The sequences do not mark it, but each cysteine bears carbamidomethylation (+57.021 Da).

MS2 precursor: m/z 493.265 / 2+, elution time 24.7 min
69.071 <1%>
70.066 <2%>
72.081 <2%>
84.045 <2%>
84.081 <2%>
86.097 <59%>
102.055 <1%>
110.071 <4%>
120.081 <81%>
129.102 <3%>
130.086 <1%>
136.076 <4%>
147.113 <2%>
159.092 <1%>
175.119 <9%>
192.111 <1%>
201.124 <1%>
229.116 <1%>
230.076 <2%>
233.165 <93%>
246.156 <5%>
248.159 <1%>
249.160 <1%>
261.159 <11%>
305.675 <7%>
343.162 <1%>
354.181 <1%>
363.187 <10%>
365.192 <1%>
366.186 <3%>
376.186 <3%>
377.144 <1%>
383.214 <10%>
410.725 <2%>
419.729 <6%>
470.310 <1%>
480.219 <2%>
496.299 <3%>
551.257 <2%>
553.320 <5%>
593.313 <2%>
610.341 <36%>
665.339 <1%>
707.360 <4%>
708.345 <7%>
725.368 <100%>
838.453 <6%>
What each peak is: y1 +R at 175.12, y2 +A at 246.16, y3 +H at 383.21, y4 +I at 496.30, y5 +G at 553.32, y6 +G at 610.34, y6++ at 305.68, y7 +D at 725.37, y7++ at 363.19, y8 +I at 838.45, y8++ at 419.73, b2 +FI at 261.16, b3 +D at 376.19, y3-NH3 at 366.19, y6-NH3 at 593.31, y7-H2O at 707.36, y7-NH3 at 708.35, y7-H2O++ at 354.18, y8-H2O++ at 410.73, a2 at 233.17, ID-CO internal at 201.12, ID internal at 229.12, DGG internal at 230.08, IDGG internal at 343.16, GGIH internal at 365.19, imm L/I at 86.10, imm H at 110.07, imm F at 120.08
Sequence: FIDGGIHAR
Est. probability: 0.99
PTMs: none
Chemical formula: C44H68N14O12
Backbone bonds with an ion: 8 of 8
Observed mass: 984.515 Da
Cleavage: one end was not made by the enzyme
Order not shown by the fragments: none

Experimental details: Sample conditions: material: salivary glands (mature females); extract: soluble protein, trypsin digest. Cleavage enzyme: trypsin. MS/MS acquired on Q Exactive Plus.